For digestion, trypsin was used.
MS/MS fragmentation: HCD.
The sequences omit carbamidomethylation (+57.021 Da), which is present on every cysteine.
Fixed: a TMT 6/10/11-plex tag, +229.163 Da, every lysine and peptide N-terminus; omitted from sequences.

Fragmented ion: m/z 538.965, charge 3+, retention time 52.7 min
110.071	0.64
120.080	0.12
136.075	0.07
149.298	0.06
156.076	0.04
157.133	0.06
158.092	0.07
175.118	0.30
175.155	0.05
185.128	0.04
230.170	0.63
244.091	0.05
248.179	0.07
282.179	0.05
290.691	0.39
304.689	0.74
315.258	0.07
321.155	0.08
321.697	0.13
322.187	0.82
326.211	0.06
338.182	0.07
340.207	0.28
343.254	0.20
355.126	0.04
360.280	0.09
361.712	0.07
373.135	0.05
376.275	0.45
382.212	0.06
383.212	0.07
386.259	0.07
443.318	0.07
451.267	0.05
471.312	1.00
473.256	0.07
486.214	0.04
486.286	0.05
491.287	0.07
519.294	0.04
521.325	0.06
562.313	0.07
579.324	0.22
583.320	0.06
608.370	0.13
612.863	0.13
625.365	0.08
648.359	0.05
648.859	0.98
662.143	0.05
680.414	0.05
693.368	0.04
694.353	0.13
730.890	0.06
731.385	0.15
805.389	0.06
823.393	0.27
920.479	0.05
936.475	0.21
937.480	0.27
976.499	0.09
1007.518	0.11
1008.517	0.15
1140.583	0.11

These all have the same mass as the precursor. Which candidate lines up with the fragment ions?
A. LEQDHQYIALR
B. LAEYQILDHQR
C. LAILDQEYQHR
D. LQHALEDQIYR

D
Matches (b and y ions) = 2 for A, 2 for B, 2 for C and 13 for D.

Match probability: 99%
Fragment matches: 110.071 imm. H, 136.075 imm. Y, 157.133 int. AL-CO, 158.092 y_1-NH3, 175.118 y_1, 185.128 int. AL, 230.170 whole tag, 244.091 int. DQ, 304.689 b_3^2+, 315.258 a_1, 321.155 y_2-NH3, 322.187 int. HAL, 338.182 y_2, 340.207 b_4^2+, 343.254 b_1, 355.126 int. EDQ-H2O, 373.135 int. EDQ, 443.318 a_2, 451.267 y_3, 471.312 b_2, 579.324 y_4, 608.370 b_3, 694.353 y_5, 805.389 y_6-H2O, 823.393 y_6, 936.475 y_7, 1007.518 y_8